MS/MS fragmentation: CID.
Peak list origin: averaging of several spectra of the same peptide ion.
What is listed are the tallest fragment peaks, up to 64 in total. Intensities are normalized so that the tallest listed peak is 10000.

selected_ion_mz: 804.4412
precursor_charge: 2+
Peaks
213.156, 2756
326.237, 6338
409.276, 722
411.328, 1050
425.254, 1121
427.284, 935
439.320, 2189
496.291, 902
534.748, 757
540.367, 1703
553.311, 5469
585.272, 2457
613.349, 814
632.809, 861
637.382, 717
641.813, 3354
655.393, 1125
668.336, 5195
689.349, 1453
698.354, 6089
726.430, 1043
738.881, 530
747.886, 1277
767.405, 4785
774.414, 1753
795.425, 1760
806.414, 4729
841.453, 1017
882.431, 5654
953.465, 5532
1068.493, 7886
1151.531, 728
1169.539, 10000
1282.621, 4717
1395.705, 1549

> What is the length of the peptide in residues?
It contains 15 residues.

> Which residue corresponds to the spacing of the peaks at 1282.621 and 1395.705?
Observed 113.084, residue mass 113.084, matched to leucine or isoleucine (L/I).

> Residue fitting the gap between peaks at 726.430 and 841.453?
Peak-to-peak difference 115.023; matches aspartate (D), residue mass 115.027.

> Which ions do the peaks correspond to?
213.156 [b2], 326.237 [b3], 411.328 [a4], 425.254 [y3], 427.284 [internal-VILT], 439.320 [b4], 496.291 [y4], 534.748 [y10²⁺], 540.367 [b5], 553.311 [y5], 585.272 [y11²⁺], 632.809 [y12-H2O²⁺], 637.382 [b6-H2O], 641.813 [y12²⁺], 655.393 [b6], 668.336 [y6], 689.349 [y13-H2O²⁺], 698.354 [y13²⁺], 726.430 [b7], 738.881 [y14-H2O²⁺], 747.886 [y14²⁺], 767.405 [y7], 795.425 [p-H2O²⁺], 841.453 [b8], 882.431 [y8], 953.465 [y9], 1068.493 [y10], 1151.531 [y11-H2O], 1169.539 [y11], 1282.621 [y12], 1395.705 [y13]

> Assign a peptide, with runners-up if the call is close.
* IVILTDADVDGAHIR - 99%